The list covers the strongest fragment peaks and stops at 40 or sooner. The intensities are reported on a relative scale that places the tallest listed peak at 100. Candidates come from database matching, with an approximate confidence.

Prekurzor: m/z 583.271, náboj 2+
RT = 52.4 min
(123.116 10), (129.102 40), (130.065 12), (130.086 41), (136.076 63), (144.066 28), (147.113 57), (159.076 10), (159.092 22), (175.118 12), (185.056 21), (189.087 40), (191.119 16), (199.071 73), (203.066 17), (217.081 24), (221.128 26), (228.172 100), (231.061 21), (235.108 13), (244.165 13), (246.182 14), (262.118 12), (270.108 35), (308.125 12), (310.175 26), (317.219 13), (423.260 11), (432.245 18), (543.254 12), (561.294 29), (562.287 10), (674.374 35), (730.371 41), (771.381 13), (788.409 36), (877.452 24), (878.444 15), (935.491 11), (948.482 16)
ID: DDFNLEDAVK
Confidence in the match: 0.99
Alternatives: none
PTMs: none
Elemental formula: C50H76N12O20
Matched intensity: 43%
Backbone bonds with an ion: 8 of 9
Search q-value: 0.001
Protein's organism: Homo sapiens
Stretches of unproven order: none
Peak labels: {"y1": 147.113, "y2": 246.182, "y3": 317.219, "y4": 432.245, "y5": 561.294, "y6": 674.374, "y7": 788.409, "y8": 935.491, "b2": 231.061, "y1-H2O": 129.102, "y1-NH3": 130.086, "y2-H2O": 228.172, "y7-NH3": 771.381, "a2": 203.066}

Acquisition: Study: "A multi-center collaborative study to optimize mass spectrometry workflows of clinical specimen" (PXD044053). Organism of origin: Homo sapiens. Proteolytic enzyme: trypsin. The fragments were produced by HCD.